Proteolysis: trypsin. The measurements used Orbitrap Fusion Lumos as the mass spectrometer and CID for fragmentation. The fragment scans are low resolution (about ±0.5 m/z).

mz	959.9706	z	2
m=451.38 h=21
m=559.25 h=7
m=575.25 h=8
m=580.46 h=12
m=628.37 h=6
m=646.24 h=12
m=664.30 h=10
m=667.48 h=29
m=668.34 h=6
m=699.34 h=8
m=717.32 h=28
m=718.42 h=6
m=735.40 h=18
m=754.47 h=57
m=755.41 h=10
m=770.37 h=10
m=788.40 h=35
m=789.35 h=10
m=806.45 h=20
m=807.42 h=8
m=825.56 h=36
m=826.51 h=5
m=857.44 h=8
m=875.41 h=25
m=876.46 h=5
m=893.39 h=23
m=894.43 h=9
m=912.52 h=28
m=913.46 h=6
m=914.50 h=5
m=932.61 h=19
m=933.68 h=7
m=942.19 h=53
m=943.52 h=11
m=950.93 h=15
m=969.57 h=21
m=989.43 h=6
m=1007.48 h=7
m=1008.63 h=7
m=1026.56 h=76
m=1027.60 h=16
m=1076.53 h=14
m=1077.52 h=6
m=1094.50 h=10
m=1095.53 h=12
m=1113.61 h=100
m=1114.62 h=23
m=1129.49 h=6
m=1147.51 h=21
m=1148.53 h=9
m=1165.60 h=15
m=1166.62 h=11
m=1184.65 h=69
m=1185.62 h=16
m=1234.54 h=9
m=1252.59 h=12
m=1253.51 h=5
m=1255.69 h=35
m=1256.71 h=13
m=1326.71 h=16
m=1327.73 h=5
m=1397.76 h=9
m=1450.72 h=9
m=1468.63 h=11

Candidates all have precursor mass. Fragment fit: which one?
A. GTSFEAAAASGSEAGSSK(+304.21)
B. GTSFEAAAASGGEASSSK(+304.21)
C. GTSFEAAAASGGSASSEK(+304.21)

The answer is C.

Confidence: confident, 99%
Interpreted peaks: y1 (451.38); b6-H2O (575.25); y2 (580.46); y11^2+ (628.37); b7-H2O (646.24); b7 (664.30); y3 (667.48); y3 M+1 (668.34); y13^2+ (699.34); b8-H2O (717.32); b8-H2O M+1 (718.42); b8 (735.40); y4 (754.47); y4 M+1 (755.41); b9-H2O (788.40); b9-H2O M+1 (789.35); b9 (806.45); y5 (825.56); y5 M+1 (826.51); b10-H2O (875.41); b10 (893.39); b10 M+1 (894.43); y6 (912.52); y6 M+1 (913.46); prec-H2O^2+ (950.93); y7 (969.57); b12-H2O (989.43); b12 (1007.48); y8 (1026.56); y8 M+1 (1027.60); b13-H2O (1076.53); b13 (1094.50); y9 (1113.61); y9 M+1 (1114.62); b14-H2O (1147.51); b14-H2O M+1 (1148.53); b14 (1165.60); y10 (1184.65); y10 M+1 (1185.62); b15-H2O (1234.54); b15 (1252.59); b15 M+1 (1253.51); y11 (1255.69); y11 M+1 (1256.71); y12 (1326.71); y12 M+1 (1327.73); y13 (1397.76); b17-H2O (1450.72); b17 (1468.63)